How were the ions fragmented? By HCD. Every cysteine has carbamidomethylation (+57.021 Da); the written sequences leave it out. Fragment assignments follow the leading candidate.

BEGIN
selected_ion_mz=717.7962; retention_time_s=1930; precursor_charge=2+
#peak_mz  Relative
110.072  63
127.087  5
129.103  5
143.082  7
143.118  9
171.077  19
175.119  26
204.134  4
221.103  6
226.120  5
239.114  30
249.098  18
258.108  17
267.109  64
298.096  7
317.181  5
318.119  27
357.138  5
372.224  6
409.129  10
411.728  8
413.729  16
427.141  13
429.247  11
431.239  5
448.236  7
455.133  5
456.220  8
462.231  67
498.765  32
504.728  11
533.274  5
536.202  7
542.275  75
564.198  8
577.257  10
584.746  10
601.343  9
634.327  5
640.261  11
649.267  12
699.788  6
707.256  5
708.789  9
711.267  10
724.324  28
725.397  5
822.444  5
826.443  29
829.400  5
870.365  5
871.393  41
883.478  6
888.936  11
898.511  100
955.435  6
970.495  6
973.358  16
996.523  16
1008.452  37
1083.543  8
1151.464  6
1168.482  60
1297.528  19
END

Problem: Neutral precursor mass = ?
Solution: The m/z less the proton mass (1.00728), all multiplied by 2, is 1433.578 Da.

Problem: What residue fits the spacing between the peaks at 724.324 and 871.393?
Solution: Observed 147.069, residue mass 147.068, matched to phenylalanine (F).

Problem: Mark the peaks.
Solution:
175.119: y(1)
462.231: y(4)
577.257: y(5)
724.324: y(6)
871.393: y(7)
1008.452: y(8)
504.728: y(8)++
1168.482: y(9)
584.746: y(9)++
1297.528: y(10)
649.267: y(10)++
267.109: b(2)
427.141: b(3)
564.198: b(4)
711.267: b(5)
973.358: b(7)
1151.464: y(9)-NH3
640.261: y(10)-H2O++
249.098: b(2)-H2O
409.129: b(3)-H2O
239.114: a(2)
536.202: a(4)
708.789: parent-H2O++
298.096: internal-CH
110.072: Imm-H

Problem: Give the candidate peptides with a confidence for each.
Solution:
- HECHFFN[+0.9840]GTER, 99%

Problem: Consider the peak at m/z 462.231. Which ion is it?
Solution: Peak m/z 462.231 -> y(4): the last 4 residues (GTER), charge 1+.

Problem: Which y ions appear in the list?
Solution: y1, y4, y5, y6, y7, y8, y9 and y10.

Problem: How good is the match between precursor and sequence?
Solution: m/z calculated: 717.7964. Resulting error: -0.3 ppm.